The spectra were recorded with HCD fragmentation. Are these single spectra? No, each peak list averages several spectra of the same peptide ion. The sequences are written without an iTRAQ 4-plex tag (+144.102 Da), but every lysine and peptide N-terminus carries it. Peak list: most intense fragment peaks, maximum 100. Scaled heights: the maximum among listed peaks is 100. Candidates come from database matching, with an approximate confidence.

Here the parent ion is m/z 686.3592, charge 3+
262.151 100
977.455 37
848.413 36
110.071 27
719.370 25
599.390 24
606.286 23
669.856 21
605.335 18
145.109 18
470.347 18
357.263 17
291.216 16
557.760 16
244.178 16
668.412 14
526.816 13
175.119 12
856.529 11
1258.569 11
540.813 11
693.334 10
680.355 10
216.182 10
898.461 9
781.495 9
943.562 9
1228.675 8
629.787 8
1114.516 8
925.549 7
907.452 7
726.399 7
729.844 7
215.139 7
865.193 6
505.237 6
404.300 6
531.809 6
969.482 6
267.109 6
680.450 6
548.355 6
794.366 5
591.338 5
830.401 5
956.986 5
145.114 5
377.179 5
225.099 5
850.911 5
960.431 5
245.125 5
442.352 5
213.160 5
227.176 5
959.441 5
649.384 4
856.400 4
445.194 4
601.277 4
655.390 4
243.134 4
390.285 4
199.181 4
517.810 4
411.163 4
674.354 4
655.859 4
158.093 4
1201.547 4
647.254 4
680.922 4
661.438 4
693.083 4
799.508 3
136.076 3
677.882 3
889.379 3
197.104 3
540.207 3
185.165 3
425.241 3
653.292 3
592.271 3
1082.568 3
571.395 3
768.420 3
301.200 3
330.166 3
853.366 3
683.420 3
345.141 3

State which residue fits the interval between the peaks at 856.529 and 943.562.
The interval measures 87.033 and matches serine (S), residue mass 87.032.

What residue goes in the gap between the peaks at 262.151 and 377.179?
The gap is 115.028, which matches aspartate (D), residue mass 115.027.

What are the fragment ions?
y1 +R at 175.119 | y2 +S at 262.151 | y3 +D at 377.179 | y4 +Q at 505.237 | y5 +T at 606.286 | y6 +L at 719.370 | y7 +E at 848.413 | y8 +E at 977.455 | y9 +H at 1114.516 | y9++ at 557.760 | y10 +S at 1201.547 | y10++ at 601.277 | y11 +G at 1258.569 | y11++ at 629.787 | y13++ +SI at 729.844 | y14++ +E at 794.366 | y15++ +L at 850.911 | y16++ +L at 907.452 | b1 +V at 244.178 | b2 +L at 357.263 | b3 +L at 470.347 | b4 +E at 599.390 | b6 +SI at 799.508 | b7 +G at 856.529 | b8 +S at 943.562 | b9++ +H at 540.813 | b10++ +E at 605.335 | b11++ +E at 669.856 | b12++ +L at 726.399 | b15++ +TQD at 898.461 | y1-NH3 at 158.093 | y2-NH3 at 245.125 | y7-H2O at 830.401 | y8-H2O at 959.441 | y8-NH3 at 960.431 | y10-H2O++ at 592.271 | b5-H2O at 668.412 | b6-H2O at 781.495 | b8-H2O at 925.549 | b9-H2O++ at 531.809 | a1 at 216.182 | a3 at 442.352 | a4 at 571.395 | parent-H2O+++ at 680.355 | internal SH-CO at 197.104 | internal LL-CO at 199.181 | internal LT at 215.139 | internal SH at 225.099 | internal LL at 227.176 | internal LE at 243.134 | internal HE at 267.109 | internal LES at 330.166 | internal TQD at 345.141 | internal GSHE at 411.163 | imm. H at 110.071 | intact tag at 145.109

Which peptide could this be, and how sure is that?
VLLESIGSHEELTQDSR (confident, 99%)